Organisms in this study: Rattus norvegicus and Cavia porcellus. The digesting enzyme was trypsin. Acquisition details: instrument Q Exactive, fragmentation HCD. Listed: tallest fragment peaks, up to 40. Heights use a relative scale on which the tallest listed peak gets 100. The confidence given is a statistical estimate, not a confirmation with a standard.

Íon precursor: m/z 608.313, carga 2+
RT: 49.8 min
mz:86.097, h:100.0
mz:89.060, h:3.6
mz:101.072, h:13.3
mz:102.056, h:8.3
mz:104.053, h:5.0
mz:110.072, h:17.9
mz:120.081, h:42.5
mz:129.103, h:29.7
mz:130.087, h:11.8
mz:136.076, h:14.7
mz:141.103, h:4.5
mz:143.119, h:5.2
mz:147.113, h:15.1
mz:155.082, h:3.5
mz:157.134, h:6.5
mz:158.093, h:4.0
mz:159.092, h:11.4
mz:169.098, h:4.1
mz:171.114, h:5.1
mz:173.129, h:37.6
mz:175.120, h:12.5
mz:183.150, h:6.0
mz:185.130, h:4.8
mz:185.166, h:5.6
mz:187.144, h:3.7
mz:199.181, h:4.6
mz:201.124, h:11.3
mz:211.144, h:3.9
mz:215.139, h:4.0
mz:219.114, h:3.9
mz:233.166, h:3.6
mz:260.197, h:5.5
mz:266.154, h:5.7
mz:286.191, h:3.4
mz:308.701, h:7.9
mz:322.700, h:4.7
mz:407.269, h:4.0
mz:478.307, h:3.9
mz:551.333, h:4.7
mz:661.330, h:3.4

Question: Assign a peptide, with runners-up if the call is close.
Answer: {"TVM[Oxidation]GDFAAFLK": 0.99}

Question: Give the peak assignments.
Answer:
- immonium L/I, 86.10
- immonium M, 104.05
- immonium F, 120.08
- y1-H2O, 129.10
- y1-NH3, 130.09
- y1, 147.11
- a2, 173.13
- b2, 201.12
- int(FA), 219.11
- y2, 260.20
- y3, 407.27
- y4, 478.31

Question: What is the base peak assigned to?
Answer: m/z 86.097 = immonium L/I; the immonium ion of leucine or isoleucine.

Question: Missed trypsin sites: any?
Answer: Missed cleavages: none.